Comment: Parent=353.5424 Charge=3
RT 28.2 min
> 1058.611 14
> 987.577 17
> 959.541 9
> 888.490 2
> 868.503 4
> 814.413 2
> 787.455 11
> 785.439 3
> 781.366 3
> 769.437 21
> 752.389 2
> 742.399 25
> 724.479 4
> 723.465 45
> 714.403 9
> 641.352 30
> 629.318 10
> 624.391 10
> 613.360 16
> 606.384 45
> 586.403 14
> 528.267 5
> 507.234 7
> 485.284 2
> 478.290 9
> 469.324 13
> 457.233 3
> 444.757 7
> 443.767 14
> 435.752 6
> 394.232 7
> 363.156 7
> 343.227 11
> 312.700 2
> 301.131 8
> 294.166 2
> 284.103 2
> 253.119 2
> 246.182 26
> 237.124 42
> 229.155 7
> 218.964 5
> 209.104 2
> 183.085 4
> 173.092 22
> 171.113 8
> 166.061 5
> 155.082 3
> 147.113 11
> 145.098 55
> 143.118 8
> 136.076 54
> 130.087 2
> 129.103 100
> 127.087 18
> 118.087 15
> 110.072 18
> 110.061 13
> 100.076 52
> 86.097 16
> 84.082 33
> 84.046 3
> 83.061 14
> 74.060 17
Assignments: y(1) +K 147.113 | y(1)²⁺ 74.060 | y(5) 624.391 | y(5)²⁺ 312.700 | y(6) +Y 787.455 | y(6)²⁺ 394.232 | y(7)²⁺ +T 444.757 | y(8) +A 959.541 | b(2) +VA 171.113 | y(1)-H2O 129.103 | y(1)-NH3 130.087 | y(4)-H2O 469.324 | y(7)-H2O²⁺ 435.752 | a(2) 143.118 | prec 1058.611 | imm(K-NH3) 84.082 | imm(L/I) 86.097 | imm(H) 110.072 | imm(Y) 136.076
Best match: VATYHRAIK (tentative, 50%) or ATYHRAIKV (tentative, 50%)
The fragments do not clearly separate these candidates.
Neutral mass: 1057.605 Da

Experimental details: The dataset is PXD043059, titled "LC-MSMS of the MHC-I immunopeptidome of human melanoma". The sample derives from Homo sapiens. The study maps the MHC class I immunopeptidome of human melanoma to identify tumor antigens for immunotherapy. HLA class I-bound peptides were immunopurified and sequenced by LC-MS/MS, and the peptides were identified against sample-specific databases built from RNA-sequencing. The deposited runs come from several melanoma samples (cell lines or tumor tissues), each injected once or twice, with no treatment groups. Conditions of this sample: extract: MHC class I immunoprecipitated peptides. The peptides were measured without protease digestion. Mass spectrometer: orbitrap.